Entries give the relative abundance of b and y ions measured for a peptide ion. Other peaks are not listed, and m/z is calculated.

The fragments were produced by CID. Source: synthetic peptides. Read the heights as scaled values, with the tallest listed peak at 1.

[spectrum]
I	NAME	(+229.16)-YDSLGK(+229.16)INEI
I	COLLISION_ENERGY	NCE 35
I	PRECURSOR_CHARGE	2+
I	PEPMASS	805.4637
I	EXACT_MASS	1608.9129
739.916(1.00) [b9++]
508.260(0.47) [b2+]
1102.667(0.38) [y8+]
675.395(0.37) [b8++]
561.832(0.20) [b6++]
618.374(0.15) [b7++]
902.551(0.14) [y6+]
708.377(0.10) [b4+]
1217.694(0.09) [y9+]
595.292(0.08) [b3+]
765.398(0.08) [b5+]
393.234(0.07) [b1+]
1015.635(0.04) [y7+]
845.529(0.03) [y5+]
1122.656(0.03) [b6+]
609.351(0.02) [y9++]
1235.740(0.01) [b7+]

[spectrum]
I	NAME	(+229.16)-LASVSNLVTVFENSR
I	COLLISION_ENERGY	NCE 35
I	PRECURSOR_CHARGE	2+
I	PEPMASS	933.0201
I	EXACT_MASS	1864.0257
1265.648(1.00) [y11+]
1013.619(0.75) [b8+]
914.551(0.73) [b7+]
1522.786(0.72) [y14+]
852.421(0.68) [y7+]
376.194(0.61) [y3+]
501.323(0.58) [b3+]
801.467(0.55) [b6+]
1451.749(0.47) [y13+]
951.489(0.45) [y8+]
652.305(0.43) [y5+]
343.254(0.42) [b1+]
414.291(0.42) [b2+]
600.392(0.39) [b4+]
1489.846(0.36) [b12+]
751.373(0.27) [y6+]
1064.573(0.27) [y9+]
1178.616(0.26) [y10+]
1364.717(0.25) [y12+]
687.424(0.23) [b5+]
1114.667(0.23) [b9+]
1213.735(0.11) [b10+]
505.237(0.10) [y4+]
1690.921(0.10) [b14+]
1360.804(0.09) [b11+]
682.862(0.04) [y12++]
476.248(0.02) [y8++]
633.328(0.02) [y11++]
761.897(0.01) [y14++]
1603.889(0.01) [b13+]

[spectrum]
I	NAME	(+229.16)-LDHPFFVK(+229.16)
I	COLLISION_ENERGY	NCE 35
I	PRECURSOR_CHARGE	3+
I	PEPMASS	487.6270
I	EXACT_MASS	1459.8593
433.771(1.00) [y5++]
595.340(0.85) [b3+]
622.413(0.77) [y3+]
475.344(0.32) [y2+]
493.768(0.18) [b6++]
458.281(0.14) [b2+]
769.481(0.11) [y4+]
543.303(0.05) [b7++]
866.534(0.02) [y5+]
420.234(0.01) [b5++]

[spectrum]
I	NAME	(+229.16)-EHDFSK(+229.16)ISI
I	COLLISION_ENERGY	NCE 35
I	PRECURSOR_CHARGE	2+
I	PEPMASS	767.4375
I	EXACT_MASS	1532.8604
611.299(1.00) [b3+]
923.576(0.96) [y6+]
658.374(0.88) [b7++]
701.890(0.51) [b8++]
601.832(0.49) [b6++]
758.367(0.41) [b4+]
1175.662(0.29) [y8+]
1038.603(0.22) [y7+]
359.213(0.19) [b1+]
588.335(0.18) [y8++]
689.476(0.15) [y4+]
496.272(0.09) [b2+]
776.508(0.09) [y5+]
845.399(0.06) [b5+]
332.218(0.01) [y3+]
519.805(0.01) [y7++]
1202.657(0.01) [b6+]

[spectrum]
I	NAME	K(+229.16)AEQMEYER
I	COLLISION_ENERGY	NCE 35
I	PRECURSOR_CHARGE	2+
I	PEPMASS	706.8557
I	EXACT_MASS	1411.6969
946.487(1.00) [b6+]
1238.592(0.83) [b8+]
467.225(0.58) [y3+]
686.403(0.49) [b4+]
558.345(0.42) [b3+]
855.367(0.39) [y6+]
817.444(0.25) [b5+]
429.302(0.21) [b2+]
1109.550(0.17) [b7+]
343.705(0.16) [b4++]
596.267(0.12) [y4+]
727.308(0.10) [y5+]
619.800(0.09) [b8++]
984.409(0.09) [y7+]
473.747(0.06) [b6++]
1055.446(0.04) [y8+]
409.226(0.03) [b5++]
304.162(0.02) [y2+]
428.187(0.02) [y6++]
528.227(0.02) [y8++]
555.279(0.02) [b7++]

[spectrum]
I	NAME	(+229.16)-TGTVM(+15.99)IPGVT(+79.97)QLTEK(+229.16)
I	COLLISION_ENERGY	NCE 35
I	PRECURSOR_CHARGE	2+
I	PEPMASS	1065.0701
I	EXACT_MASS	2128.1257
848.475(1.00) [b6+]
1281.665(0.79) [y9+]
1184.613(0.77) [y8+]
1282.632(0.53) [b10+]
735.391(0.37) [b5+]
847.509(0.34) [y5+]
376.276(0.23) [y1+]
1002.549(0.22) [b8+]
606.366(0.19) [y3+]
588.355(0.18) [b4+]
899.965(0.16) [y14++]
719.450(0.14) [y4+]
820.930(0.13) [y12++]
489.287(0.12) [b3+]
771.396(0.12) [y11++]
1101.618(0.12) [b9+]
1028.523(0.10) [y6+]
505.318(0.09) [y2+]
945.528(0.08) [b7+]
1753.865(0.08) [b14+]
1523.774(0.07) [b12+]
1541.785(0.07) [y11+]
1394.749(0.04) [y10+]
641.336(0.03) [y9++]
697.878(0.03) [y10++]
388.239(0.02) [b2+]
1410.690(0.02) [b11+]
1640.853(0.02) [y12+]
331.218(0.01) [b1+]
592.810(0.01) [y8++]
871.454(0.01) [y13++]
1127.591(0.01) [y7+]
1798.922(0.01) [y14+]

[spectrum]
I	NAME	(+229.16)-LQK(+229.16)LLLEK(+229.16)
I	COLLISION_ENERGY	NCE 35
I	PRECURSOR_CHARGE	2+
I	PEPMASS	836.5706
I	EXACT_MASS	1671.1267
1296.865(1.00) [b7+]
376.276(0.94) [y1+]
1054.739(0.92) [b5+]
618.402(0.86) [y3+]
1167.823(0.80) [b6+]
941.655(0.78) [b4+]
731.486(0.75) [y4+]
505.318(0.63) [y2+]
665.447(0.58) [y7++]
648.936(0.46) [b7++]
828.571(0.36) [b3+]
844.570(0.36) [y5+]
1201.828(0.32) [y6+]
1329.887(0.30) [y7+]
471.313(0.29) [b2+]
527.873(0.29) [b5++]
343.254(0.24) [b1+]
584.415(0.21) [b6++]
601.418(0.19) [y6++]

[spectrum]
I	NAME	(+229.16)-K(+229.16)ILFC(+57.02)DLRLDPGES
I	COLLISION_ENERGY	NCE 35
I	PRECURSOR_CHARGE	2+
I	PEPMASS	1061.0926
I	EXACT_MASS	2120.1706
867.013(1.00) [b10++]
1235.722(0.23) [b6+]
886.463(0.12) [y8+]
1008.571(0.08) [b13++]
587.428(0.03) [b1+]
700.512(0.02) [b2+]
752.957(0.02) [b8++]
813.596(0.02) [b3+]
809.499(0.01) [b9++]
960.665(0.01) [b4+]

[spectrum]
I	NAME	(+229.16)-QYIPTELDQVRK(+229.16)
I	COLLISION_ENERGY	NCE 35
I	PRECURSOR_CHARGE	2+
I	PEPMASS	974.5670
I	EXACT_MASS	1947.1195
1314.758(1.00) [y9+]
634.376(0.58) [b3+]
759.504(0.58) [y4+]
521.292(0.54) [b2+]
1189.630(0.40) [b8+]
358.229(0.22) [b1+]
795.956(0.21) [y11++]
786.933(0.17) [b11++]
1427.842(0.14) [y10+]
376.276(0.11) [y1+]
874.531(0.11) [y5+]
987.615(0.11) [y6+]
1590.905(0.11) [y11+]
1572.858(0.09) [b11+]
657.883(0.06) [y9++]
832.477(0.06) [b5+]
961.519(0.06) [b6+]
631.445(0.04) [y3+]
714.425(0.04) [y10++]
1074.603(0.04) [b7+]
1116.657(0.04) [y7+]
494.311(0.03) [y6++]
558.832(0.03) [y7++]
731.429(0.03) [b4+]
1317.689(0.03) [b9+]
1416.757(0.03) [b10+]
1217.705(0.02) [y8+]

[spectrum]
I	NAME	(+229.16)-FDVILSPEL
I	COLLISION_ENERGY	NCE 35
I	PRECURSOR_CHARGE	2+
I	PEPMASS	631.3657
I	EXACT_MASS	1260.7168
904.534(1.00) [b6+]
358.197(0.64) [y3+]
817.502(0.43) [b5+]
445.229(0.35) [y4+]
704.418(0.14) [b4+]
558.313(0.11) [y5+]
492.266(0.03) [b2+]
591.334(0.03) [b3+]
377.239(0.02) [b1+]
671.397(0.02) [y6+]
885.493(0.02) [y8+]
1130.630(0.02) [b8+]